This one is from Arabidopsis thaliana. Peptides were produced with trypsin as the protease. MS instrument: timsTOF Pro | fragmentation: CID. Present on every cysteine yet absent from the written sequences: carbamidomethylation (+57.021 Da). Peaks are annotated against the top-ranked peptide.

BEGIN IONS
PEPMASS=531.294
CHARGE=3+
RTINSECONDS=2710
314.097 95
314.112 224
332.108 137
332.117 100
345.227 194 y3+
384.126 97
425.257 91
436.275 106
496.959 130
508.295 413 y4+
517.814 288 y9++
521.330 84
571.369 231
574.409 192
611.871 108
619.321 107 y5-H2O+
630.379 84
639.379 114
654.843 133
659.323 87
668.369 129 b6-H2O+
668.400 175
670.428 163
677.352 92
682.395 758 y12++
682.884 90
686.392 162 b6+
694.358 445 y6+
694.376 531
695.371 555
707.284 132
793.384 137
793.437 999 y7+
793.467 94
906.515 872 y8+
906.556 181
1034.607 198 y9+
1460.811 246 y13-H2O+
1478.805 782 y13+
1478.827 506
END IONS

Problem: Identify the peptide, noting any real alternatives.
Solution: LDSELKLVGEYGLR
How sure: confident

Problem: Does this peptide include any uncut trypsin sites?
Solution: 1, after K6.

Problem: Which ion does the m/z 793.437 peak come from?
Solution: Identity of m/z 793.437: y7+ - the last 7 residues (VGEYGLR), charge 1+.

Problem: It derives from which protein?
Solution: Small ribosomal subunit protein uS4z (RPS9B, Q9LXG1), residues 26 to 39 (not unique: other genes encoding it, 1).